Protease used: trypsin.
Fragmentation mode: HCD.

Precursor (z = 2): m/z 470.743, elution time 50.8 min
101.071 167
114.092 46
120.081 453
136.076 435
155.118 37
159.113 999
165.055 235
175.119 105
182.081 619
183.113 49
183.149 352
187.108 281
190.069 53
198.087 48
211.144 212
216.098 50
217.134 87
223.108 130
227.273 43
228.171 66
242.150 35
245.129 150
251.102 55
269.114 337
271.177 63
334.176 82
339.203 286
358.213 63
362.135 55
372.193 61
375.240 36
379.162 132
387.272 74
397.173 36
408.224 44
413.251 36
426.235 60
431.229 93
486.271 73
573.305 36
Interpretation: SVFPIQSY
Confidence: 99%
Alternatives: nothing close
Chemical formula: C45H65N9O13 | Backbone bonds with an ion: 6 of 7 | Observed mass: 939.471 Da | Order not shown by the fragments: S1-V2
Fragment matches: 182.081 is y1; 269.114 is y2; 397.173 is y3; 187.108 is b2; 334.176 is b3; 431.229 is b4; 251.102 is y2-H2O; 379.162 is y3-H2O; 159.113 is a2; 183.149 is internal PI-CO; 198.087 is internal QS-H2O; 211.144 is internal PI; 216.098 is internal QS; 217.134 is internal FP-CO; 242.150 is internal IQ; 245.129 is internal FP; 339.203 is internal PIQ; 358.213 is internal FPI; 426.235 is internal PIQS; 486.271 is internal FPIQ; 101.071 is imm Q; 120.081 is imm F; 136.076 is imm Y